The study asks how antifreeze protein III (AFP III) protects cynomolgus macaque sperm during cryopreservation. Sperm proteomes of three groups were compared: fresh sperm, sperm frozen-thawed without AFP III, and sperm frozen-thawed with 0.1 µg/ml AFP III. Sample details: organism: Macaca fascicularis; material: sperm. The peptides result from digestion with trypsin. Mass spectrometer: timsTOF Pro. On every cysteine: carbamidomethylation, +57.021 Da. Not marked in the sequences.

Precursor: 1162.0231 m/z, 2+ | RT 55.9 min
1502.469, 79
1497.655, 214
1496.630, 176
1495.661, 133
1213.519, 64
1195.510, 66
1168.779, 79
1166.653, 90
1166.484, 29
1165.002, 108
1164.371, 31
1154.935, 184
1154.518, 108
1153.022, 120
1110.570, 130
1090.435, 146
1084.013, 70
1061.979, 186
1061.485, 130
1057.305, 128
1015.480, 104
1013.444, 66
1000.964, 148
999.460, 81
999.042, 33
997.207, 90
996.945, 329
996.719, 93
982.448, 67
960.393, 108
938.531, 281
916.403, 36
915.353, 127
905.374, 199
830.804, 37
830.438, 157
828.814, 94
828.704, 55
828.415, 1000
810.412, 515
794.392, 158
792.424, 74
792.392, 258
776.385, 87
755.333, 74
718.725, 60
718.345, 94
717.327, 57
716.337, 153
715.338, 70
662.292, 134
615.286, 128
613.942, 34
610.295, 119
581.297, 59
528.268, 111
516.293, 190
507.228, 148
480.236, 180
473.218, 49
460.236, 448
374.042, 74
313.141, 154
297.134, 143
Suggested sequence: TTQPWTIPANEAVCYMPESK
Confidence: unlikely
Measured neutral mass: 2322.032 Da
Peak assignments: y4 460.236 | b6 715.338 | b7-H2O 810.412 | b7 828.415 | y17^2+ 996.945 | y8 1013.444 | b10 1110.570 | precursor-H2O^2+ 1153.022 | y10-H2O 1195.510 | y10 1213.519 | y13 1495.661